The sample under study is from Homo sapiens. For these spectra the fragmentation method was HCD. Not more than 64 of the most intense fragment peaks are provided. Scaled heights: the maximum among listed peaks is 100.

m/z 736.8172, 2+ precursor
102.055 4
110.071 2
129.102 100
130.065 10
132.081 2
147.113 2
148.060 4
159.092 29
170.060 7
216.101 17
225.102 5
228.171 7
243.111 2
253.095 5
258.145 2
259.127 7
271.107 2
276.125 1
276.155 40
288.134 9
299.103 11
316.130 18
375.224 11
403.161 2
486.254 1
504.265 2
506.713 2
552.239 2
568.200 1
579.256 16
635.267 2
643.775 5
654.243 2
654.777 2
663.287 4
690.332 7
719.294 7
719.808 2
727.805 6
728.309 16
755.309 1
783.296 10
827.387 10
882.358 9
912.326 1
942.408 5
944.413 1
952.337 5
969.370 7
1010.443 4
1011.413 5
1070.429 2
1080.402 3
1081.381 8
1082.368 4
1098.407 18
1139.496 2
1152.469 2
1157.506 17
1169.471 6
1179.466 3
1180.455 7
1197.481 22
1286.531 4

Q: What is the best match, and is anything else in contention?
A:
#1 WESQDHGEEVKE (99%)

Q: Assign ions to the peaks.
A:
* 102.055 = E immonium
* 110.071 = H immonium
* 148.060 = y1+
* 159.092 = W immonium
* 228.171 = internal VK
* 258.145 = y2-H2O+
* 259.127 = y2-NH3+
* 276.155 = y2+
* 288.134 = a2+
* 316.130 = b2+
* 375.224 = y3+
* 403.161 = b3+
* 486.254 = y4-H2O+
* 504.265 = y4+
* 579.256 = y10++
* 635.267 = y11-NH3++
* 643.775 = y11++
* 654.777 = b11-NH3++
* 663.287 = b11++
* 690.332 = y6+
* 727.805 = parent-H2O++
* 728.309 = parent-NH3++
* 755.309 = a6+
* 783.296 = b6+
* 827.387 = y7+
* 942.408 = y8+
* 952.337 = b8-NH3+
* 969.370 = b8+
* 1080.402 = b9-H2O+
* 1081.381 = b9-NH3+
* 1098.407 = b9+
* 1139.496 = y10-H2O+
* 1157.506 = y10+
* 1179.466 = b10-H2O+
* 1180.455 = b10-NH3+
* 1197.481 = b10+
* 1286.531 = y11+

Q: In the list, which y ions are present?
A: y1, y2, y3, y4, y6, y7, y8, y10 and y11.